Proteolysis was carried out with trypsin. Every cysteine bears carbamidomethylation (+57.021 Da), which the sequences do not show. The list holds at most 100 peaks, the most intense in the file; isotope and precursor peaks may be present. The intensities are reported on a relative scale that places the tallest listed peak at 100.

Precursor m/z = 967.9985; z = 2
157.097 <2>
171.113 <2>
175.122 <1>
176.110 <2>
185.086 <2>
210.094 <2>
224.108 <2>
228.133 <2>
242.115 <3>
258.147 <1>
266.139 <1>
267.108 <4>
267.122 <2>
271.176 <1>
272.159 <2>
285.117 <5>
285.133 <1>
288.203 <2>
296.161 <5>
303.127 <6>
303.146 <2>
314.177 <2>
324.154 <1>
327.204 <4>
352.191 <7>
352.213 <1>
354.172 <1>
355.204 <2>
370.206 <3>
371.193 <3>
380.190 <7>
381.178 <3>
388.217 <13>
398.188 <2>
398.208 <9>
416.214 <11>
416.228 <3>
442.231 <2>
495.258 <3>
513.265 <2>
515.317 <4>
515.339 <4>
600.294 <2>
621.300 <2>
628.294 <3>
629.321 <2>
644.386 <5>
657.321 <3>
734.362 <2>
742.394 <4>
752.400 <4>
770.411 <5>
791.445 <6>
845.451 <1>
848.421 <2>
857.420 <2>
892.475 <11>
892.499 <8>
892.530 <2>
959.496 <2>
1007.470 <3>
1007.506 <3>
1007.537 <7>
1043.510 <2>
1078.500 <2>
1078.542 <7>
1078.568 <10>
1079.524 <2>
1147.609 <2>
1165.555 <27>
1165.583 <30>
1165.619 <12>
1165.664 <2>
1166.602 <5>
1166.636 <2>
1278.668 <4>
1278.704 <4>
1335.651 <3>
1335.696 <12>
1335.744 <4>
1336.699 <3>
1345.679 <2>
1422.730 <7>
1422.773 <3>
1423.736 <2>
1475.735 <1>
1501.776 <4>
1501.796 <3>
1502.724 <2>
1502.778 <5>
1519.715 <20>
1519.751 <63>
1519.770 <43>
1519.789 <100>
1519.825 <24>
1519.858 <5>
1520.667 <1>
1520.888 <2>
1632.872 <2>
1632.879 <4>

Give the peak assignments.
175.122 y1, 288.203 y2, 515.339 y4, 791.445 y6, 892.499 y7, 1007.506 y8, 1078.542 y9, 1165.583 y10, 1278.668 y11, 1335.696 y12, 1422.730 y13, 1519.770 y14, 1632.872 y15, 845.451 y16++, 303.127 b4, 416.214 b5, 513.265 b6, 600.294 b7, 657.321 b8, 770.411 b9, 857.420 b10, 1043.510 b12, 271.176 y2-NH3, 1501.776 y14-H2O, 1502.724 y14-NH3, 285.117 b4-H2O, 398.208 b5-H2O, 495.258 b6-H2O, 752.400 b9-H2O, 388.217 a5, 629.321 a8, 959.496 prec-NH3++, 242.115 int. PSG, 258.147 int. SGI, 272.159 int. TGL, 442.231 int. PSGIS, 1336.699 y12 iso1, 1423.736 y13 iso1, 1502.778 y14-H2O iso1

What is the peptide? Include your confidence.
{"GSTGLPSGISADTFENIIR": "99%"}

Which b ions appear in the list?
b4, b5, b6, b7, b8, b9, b10 and b12.